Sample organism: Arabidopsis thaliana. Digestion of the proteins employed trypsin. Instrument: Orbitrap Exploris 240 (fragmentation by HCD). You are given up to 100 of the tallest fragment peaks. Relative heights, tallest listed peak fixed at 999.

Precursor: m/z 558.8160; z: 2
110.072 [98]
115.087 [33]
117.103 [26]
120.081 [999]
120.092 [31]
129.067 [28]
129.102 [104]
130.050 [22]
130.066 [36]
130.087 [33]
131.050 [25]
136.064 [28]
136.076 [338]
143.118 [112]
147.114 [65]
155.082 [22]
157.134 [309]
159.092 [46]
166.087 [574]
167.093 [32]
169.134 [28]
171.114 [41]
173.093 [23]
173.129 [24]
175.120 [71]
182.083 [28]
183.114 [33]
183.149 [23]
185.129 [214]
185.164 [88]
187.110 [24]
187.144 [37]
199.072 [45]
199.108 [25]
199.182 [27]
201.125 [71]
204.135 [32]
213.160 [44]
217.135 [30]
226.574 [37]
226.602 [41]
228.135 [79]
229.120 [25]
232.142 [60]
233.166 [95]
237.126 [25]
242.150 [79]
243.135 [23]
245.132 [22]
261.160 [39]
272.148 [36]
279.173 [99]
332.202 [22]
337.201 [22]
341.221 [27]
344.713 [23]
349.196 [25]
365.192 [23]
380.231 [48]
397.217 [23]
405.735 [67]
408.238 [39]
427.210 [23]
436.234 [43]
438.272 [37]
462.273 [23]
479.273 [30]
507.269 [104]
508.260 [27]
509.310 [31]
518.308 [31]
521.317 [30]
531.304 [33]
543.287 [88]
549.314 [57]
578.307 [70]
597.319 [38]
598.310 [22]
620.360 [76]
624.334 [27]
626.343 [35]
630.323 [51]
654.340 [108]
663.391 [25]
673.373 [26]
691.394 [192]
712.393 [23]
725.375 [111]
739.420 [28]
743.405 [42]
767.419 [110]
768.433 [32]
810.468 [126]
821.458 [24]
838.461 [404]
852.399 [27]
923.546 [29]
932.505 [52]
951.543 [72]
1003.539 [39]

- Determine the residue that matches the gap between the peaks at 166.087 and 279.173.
  The spacing comes out at 113.086. That corresponds to leucine or isoleucine (L/I), residue mass 113.084.

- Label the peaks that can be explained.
  166.087 y1+ +F | 279.173 y2+ +L | 932.505 y9+ | 1003.539 y10+ +A | 185.129 b2+ +LA | 242.150 b3+ +G | 549.314 b6+ +LGH | 620.360 b7+ +A | 691.394 b8+ +A | 838.461 b9+ +F | 951.543 b10+ +L | 261.160 y2-H2O+ | 531.304 b6-H2O+ | 673.373 b8-H2O+ | 157.134 a2+ | 521.317 a6+ | 810.468 a9+ | 923.546 a10+ | 129.067 int(AG) | 143.118 int(GL-CO) | 171.114 int(GL) | 228.135 int(GLG) | 365.192 int(GLGH) | 427.210 int(HAAF) | 110.072 imm(H) | 120.081 imm(F) | 167.093 y1+ 13C

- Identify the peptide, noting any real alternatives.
  LAGLGHAAFLF
Reliability: 99%

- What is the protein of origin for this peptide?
  Photosynthetic NDH subunit of subcomplex B 1, chloroplastic (PNSB1, Q9S9N6), residues 204 to 214 (other genes whose proteins hold it: 2).

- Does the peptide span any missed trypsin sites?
  No missed cleavages.

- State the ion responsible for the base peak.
  mz=120.081; ion=imm(F); description=the immonium ion of phenylalanine

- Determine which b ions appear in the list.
  b2, b3, b6, b7, b8, b9 and b10.